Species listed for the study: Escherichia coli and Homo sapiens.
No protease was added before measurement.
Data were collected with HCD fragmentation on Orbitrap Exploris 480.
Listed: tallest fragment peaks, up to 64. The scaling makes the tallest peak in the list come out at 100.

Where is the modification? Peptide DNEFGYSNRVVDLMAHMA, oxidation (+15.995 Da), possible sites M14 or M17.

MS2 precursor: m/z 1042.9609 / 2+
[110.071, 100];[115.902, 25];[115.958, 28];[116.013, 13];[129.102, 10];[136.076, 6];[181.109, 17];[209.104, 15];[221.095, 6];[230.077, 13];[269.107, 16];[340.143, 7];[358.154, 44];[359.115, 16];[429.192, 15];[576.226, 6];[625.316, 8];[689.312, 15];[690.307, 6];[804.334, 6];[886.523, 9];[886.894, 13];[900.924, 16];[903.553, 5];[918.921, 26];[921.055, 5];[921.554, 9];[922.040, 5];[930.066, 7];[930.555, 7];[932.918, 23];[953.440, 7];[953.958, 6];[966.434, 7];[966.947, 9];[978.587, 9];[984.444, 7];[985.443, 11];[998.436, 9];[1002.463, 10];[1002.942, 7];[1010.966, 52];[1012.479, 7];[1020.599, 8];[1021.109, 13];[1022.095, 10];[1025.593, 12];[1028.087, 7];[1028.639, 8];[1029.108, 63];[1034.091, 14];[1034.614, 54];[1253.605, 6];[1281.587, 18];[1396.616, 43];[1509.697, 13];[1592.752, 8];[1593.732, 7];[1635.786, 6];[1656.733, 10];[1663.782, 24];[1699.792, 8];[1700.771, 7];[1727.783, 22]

Looking at y3 at 358.154, b16++ at 932.918 and b15 at 1727.783, the match is with M14, not with M17. The site turns out to be M14: DNEFGYSNRVVDLM[+15.9949]AHMA.

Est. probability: 99%
Fragment assignments: 110.07: immonium H; 136.08: immonium Y; 181.11: internal AH-CO; 209.10: internal AH; 221.10: y2; 230.08: b2; 269.11: internal HM; 340.14: y3-H2O; 358.15: y3; 429.19: y4; 576.23: y5; 625.32: y6-CH4SO; 689.31: y6; 804.33: y7; 932.92: b16++; 985.44: y17++; 998.44: b17++; 1010.97: precursor-CH4SO++; 1281.59: b11; 1396.62: b12; 1509.70: b13; 1656.73: b14; 1663.78: b15-CH4SO; 1727.78: b15